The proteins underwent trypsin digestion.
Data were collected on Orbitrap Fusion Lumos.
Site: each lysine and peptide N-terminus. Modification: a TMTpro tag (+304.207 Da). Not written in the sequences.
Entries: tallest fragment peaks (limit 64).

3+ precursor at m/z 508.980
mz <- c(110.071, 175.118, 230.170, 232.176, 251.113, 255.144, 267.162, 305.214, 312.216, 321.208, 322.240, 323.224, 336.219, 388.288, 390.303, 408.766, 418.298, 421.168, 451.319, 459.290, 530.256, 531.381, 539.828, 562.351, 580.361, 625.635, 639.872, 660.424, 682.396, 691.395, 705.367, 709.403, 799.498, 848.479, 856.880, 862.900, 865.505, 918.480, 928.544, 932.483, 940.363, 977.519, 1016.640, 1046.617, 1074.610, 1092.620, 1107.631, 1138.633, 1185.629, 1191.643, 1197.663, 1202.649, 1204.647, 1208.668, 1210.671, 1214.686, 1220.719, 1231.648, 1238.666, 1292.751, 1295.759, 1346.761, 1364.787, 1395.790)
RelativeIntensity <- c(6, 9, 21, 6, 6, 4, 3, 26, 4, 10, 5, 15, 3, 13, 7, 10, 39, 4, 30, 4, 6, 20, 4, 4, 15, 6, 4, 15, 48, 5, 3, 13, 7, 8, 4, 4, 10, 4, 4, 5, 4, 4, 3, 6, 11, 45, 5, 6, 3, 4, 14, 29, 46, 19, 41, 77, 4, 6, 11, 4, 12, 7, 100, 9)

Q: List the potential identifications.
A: LLEREEK (probable); or IIEREEK (outside chance)
I/L variants: identical fragment masses.

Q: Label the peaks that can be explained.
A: {"418.30": "b1", "451.32": "y1", "305.21": "cleaved tag", "531.38": "b2", "580.36": "y2", "660.42": "b3", "709.40": "y3", "1074.61": "b6", "865.51": "y4", "408.77": "b4++", "848.48": "y4-NH3", "799.50": "b4-NH3", "390.30": "a1", "1046.62": "a6", "1107.63": "y6", "691.40": "y3-H2O", "562.35": "y2-H2O", "928.54": "b5-NH3", "977.52": "y5-NH3"}

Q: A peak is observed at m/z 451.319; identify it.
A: The peak at m/z 451.319 is assigned to y1, which represents the last residue (K), charge 1+.

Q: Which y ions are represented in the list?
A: y1, y2, y3, y4 and y6.

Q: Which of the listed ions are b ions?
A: b1, b2, b3, b4 and b6.